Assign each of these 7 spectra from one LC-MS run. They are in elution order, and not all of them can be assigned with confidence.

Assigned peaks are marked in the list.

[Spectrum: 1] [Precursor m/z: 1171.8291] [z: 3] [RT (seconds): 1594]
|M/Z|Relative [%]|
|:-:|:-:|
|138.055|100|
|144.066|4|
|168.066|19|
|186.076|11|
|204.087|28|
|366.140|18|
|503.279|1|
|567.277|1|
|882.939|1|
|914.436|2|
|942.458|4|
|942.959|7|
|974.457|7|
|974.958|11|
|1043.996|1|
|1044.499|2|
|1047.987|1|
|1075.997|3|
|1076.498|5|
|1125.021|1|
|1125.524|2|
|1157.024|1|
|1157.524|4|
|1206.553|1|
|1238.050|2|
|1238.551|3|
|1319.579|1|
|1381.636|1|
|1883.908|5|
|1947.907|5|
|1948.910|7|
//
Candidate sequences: none found
Measured neutral mass: 3512.465 Da

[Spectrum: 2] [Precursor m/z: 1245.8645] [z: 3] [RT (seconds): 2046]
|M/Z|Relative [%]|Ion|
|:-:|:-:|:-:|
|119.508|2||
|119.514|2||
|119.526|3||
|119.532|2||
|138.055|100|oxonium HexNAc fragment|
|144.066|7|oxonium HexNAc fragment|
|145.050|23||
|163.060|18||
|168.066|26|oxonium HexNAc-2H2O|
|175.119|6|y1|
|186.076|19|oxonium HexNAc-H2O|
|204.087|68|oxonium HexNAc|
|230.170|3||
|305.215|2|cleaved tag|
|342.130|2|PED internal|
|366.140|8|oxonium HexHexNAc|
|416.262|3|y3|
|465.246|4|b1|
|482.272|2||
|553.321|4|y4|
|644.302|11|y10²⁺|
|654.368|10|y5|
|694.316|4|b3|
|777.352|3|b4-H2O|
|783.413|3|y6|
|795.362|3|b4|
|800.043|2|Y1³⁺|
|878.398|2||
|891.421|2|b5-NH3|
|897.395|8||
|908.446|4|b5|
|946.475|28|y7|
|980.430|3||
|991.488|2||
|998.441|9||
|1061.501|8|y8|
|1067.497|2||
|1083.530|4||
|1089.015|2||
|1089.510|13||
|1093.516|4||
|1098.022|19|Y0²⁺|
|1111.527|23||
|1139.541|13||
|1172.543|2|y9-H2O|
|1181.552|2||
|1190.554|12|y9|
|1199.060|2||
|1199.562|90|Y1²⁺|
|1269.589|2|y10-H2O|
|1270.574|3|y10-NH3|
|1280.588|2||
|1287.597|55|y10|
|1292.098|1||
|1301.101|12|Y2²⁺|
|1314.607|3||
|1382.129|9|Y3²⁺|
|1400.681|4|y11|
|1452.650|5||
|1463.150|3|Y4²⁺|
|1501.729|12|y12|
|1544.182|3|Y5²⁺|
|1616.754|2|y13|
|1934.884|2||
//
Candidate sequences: {"[+304.2071]-C[+57.0215]N[+1540.5285]DTIPEDYETHQLR": "90%"}
Modifications: a TMTpro tag on the N-terminus, carbamidomethylation on C1 and an N-glycan of composition HexNAc2Hex7 on N2
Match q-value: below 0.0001
From protein: Cartilage oligomeric matrix protein (COMP, P49747)
Measured neutral mass: 3734.572 Da
Order taken from the database: Q13-L14

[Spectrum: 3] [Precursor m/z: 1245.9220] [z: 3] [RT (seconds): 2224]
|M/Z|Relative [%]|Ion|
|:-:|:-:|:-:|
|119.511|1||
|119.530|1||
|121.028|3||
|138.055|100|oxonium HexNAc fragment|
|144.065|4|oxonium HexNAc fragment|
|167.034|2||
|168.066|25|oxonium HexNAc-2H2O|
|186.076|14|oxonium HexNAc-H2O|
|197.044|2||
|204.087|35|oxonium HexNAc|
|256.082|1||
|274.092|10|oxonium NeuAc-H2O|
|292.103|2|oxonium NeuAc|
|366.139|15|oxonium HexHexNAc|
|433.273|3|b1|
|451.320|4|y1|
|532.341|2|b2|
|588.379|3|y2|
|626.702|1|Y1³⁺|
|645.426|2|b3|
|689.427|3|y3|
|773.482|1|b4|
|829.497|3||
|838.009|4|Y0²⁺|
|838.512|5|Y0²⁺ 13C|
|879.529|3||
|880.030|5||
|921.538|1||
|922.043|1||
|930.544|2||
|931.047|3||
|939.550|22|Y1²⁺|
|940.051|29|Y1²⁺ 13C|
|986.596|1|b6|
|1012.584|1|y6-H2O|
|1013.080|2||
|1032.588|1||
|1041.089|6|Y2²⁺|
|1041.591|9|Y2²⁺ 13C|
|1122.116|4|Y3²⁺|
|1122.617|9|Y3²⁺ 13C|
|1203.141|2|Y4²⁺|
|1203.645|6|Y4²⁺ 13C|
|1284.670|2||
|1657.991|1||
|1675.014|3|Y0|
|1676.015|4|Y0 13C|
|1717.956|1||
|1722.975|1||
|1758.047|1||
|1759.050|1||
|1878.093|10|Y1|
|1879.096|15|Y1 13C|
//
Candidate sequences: {"[+304.2071]-QVIQN[+2059.7349]VTHK[+304.2071] at M+1": "90%"}
Modifications: a TMTpro tag on the N-terminus, an N-glycan of composition HexNAc4Hex5Fuc1NeuAc1 on N5 and a TMTpro tag on K9
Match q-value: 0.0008
From protein: Target of Nesh-SH3 (ABI3BP, Q7Z7G0)
Measured neutral mass: 3734.744 Da (M+1 peak)
Order taken from the database: N5-V6

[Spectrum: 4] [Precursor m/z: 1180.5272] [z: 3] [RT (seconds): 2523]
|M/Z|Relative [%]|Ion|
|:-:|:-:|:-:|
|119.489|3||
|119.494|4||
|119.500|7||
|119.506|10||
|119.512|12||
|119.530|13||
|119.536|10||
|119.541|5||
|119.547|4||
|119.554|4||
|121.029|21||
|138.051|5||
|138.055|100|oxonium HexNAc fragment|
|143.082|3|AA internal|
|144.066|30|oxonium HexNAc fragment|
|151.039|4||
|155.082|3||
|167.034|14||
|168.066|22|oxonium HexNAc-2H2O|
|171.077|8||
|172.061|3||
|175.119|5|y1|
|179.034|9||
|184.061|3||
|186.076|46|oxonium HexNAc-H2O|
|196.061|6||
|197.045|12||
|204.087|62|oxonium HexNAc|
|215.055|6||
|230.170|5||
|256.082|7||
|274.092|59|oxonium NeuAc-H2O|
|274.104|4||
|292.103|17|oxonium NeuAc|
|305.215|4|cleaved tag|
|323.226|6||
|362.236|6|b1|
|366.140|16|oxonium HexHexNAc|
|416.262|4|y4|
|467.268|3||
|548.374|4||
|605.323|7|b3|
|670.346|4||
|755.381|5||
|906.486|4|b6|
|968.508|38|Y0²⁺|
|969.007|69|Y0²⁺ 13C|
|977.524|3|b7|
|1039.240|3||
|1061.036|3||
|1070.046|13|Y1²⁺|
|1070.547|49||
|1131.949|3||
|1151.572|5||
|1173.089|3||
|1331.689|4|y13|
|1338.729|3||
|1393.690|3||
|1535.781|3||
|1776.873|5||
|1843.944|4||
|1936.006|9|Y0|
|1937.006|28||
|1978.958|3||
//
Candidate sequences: {"[+304.2071]-GQDSTIAASEQQVAAR with O-linked sugar of composition HexNAc2Hex2NeuAc3 (+1603.551 Da); the site is not settled": "90%"}
Measured neutral mass: 3538.560 Da

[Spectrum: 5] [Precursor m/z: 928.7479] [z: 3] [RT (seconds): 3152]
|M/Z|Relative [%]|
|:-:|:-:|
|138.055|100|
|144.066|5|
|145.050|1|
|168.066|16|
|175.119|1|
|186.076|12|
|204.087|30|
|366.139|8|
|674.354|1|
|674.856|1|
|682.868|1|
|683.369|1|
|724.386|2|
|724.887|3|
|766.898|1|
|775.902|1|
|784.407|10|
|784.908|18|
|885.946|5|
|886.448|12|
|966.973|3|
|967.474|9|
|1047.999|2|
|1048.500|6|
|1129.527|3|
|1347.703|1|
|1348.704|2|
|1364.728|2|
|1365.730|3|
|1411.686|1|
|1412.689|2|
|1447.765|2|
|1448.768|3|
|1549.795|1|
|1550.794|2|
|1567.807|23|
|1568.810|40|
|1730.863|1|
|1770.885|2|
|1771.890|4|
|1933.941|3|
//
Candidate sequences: unassigned
Measured neutral mass: 2783.222 Da

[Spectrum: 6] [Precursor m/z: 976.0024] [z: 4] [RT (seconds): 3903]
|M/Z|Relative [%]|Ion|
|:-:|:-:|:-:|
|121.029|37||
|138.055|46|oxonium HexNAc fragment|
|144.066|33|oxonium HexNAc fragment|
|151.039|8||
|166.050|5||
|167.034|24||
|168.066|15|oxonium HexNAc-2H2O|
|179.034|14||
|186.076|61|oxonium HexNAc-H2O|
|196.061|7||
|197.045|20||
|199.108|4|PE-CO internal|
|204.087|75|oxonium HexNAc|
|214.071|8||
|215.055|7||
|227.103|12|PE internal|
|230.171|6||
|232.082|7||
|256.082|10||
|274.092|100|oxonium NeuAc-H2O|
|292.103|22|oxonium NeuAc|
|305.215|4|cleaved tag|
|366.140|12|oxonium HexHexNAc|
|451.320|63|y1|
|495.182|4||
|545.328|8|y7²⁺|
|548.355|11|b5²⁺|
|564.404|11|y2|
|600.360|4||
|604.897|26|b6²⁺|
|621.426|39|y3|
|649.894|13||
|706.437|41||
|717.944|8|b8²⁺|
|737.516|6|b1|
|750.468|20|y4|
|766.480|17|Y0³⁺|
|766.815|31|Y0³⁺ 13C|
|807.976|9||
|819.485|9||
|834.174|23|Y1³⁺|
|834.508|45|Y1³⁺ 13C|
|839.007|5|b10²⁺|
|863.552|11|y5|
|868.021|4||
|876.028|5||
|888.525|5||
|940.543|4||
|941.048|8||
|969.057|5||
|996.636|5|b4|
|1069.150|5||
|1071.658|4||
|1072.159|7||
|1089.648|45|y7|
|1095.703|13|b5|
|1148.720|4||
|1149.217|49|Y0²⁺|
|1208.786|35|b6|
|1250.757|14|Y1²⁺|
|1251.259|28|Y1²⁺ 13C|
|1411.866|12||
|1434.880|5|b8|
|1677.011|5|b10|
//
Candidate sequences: {"[+304.2071]-K[+304.2071]SATVIPEIEGIK[+304.2071] with O-linked sugar of composition HexNAc2Hex2NeuAc3 (+1603.551 Da); the site is not settled": "90%"}
Measured neutral mass: 3899.980 Da

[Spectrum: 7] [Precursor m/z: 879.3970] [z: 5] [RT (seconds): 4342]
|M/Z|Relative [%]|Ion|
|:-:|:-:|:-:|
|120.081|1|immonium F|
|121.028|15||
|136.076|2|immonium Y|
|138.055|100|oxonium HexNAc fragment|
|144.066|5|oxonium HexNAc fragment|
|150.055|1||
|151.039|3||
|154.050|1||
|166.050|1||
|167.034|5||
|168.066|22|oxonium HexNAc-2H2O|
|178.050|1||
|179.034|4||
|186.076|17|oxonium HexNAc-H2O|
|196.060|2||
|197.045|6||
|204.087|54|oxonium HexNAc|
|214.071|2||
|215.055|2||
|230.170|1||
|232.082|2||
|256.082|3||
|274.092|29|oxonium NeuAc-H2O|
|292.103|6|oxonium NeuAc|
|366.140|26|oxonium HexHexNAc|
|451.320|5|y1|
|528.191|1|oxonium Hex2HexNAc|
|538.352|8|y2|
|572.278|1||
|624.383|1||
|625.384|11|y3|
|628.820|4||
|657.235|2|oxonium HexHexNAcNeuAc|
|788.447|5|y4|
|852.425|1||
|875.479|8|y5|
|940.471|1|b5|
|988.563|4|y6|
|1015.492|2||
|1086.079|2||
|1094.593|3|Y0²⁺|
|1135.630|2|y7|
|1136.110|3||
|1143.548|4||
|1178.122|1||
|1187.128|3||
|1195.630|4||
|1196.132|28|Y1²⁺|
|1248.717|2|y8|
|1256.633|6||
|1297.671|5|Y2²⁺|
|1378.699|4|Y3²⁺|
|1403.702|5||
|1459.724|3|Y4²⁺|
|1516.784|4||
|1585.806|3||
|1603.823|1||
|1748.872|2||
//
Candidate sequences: {"[+304.2071]-N[+2204.7724]ETYQLFLSYSSK[+304.2071]": "90%"}
Modifications: a TMTpro tag on the N-terminus, an N-glycan of composition HexNAc4Hex5NeuAc2 on N1 and a TMTpro tag on K13
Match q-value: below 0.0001
From protein: Complement component C9 (C9, P02748)
Measured neutral mass: 4391.949 Da
Order taken from the database: N1-Q5

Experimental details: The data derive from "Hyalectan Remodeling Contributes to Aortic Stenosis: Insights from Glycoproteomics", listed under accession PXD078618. Source organism: Homo sapiens. Experimental condition: material: aortic valve leaflet; extract: guanidine HCl extract, glycopeptide enriched (HILIC-Z); multiplexed groups: control valve, noncalcified and calcified regions of diseased valve, pooled reference. Protease for the digest: trypsin. These are HCD spectra acquired on Orbitrap Ascend.